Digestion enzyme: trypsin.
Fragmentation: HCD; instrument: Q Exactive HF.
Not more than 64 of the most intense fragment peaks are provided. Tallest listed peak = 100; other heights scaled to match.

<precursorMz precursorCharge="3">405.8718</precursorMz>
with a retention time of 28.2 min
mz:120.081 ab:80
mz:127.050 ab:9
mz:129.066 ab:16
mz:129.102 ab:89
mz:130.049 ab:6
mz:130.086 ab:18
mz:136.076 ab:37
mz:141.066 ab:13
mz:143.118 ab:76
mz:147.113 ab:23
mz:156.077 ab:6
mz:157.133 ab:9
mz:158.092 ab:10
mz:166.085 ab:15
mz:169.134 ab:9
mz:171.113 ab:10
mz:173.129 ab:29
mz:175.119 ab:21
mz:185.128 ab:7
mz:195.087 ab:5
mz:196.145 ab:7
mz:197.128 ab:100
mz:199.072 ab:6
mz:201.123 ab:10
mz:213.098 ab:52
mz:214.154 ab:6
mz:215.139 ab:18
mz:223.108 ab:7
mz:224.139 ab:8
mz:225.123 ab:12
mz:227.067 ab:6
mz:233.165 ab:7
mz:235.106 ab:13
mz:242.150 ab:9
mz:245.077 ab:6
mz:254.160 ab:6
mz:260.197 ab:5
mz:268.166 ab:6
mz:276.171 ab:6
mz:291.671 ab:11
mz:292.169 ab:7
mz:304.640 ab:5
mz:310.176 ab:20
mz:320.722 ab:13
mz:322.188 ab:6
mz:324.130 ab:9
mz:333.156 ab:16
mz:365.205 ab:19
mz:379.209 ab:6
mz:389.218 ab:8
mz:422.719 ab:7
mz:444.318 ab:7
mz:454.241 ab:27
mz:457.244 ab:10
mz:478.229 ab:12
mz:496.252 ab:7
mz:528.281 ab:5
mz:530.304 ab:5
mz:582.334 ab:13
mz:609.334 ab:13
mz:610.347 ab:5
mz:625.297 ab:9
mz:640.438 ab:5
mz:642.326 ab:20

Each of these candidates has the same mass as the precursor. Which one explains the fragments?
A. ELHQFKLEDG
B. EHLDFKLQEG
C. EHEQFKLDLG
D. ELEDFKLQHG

The peptide is ELEDFKLQHG (D).

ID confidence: 0.99
Fragment ions: imm. F at 120.081 | y2 at 213.098 | y4 at 454.241 | y6^2 at 365.205 | a2 at 215.139 | y5 at 582.334 | b2-H2O at 225.123 | y5^2 at 291.671 | y3-NH3 at 324.130 | y7^2 at 422.719 | internal LQH at 379.209 | y2-H2O at 195.087